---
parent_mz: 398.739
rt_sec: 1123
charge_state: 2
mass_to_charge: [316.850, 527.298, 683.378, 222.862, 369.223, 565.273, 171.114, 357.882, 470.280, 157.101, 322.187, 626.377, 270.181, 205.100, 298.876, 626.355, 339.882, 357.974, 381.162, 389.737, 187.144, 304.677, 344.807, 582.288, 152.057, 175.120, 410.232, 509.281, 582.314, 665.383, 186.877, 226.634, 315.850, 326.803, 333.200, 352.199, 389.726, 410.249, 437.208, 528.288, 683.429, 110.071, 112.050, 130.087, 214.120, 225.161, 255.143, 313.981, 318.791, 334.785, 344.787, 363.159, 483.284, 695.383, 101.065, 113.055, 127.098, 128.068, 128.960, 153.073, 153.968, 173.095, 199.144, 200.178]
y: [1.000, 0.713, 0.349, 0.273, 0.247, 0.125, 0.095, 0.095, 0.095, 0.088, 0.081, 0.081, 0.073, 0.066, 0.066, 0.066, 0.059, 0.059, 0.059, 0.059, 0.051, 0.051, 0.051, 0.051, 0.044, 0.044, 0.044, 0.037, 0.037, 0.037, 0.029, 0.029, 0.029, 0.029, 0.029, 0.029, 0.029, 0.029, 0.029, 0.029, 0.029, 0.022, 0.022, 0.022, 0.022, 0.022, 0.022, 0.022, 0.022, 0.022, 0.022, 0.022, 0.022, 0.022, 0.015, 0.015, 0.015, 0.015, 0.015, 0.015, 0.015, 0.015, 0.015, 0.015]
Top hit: LGVGTPPR
Chance of being right: 99%
Alternatives: none
Elemental formula: C35H61N11O10
Theoretical neutral mass: 795.4603 Da
Matched intensity: 43%
Backbone bonds with an ion: 6 of 7
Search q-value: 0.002
Observed mass: 795.463 Da
Annotation: 157.101 int(GV), 171.114 b2, 175.120 y1, 214.120 int(GVG), 226.634 y4-H2O^2, 255.143 y2-NH3, 270.181 b3, 304.677 y6-H2O^2, 333.200 y7-H2O^2, 352.199 y3-NH3, 369.223 y3, 389.737 precursor-H2O^2, 410.232 b5-H2O, 470.280 y4, 509.281 y5-H2O, 527.298 y5, 626.355 y6, 665.383 y7-H2O, 683.378 y7

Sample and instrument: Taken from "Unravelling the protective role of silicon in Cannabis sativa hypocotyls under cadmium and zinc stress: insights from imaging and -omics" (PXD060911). The biological source of the sample is Cannabis sativa. Recorded for this sample: material: hypocotyl; treatment: control. Cleaved with trypsin. Fragment spectra were generated by CID and measured on TripleTOF 6600.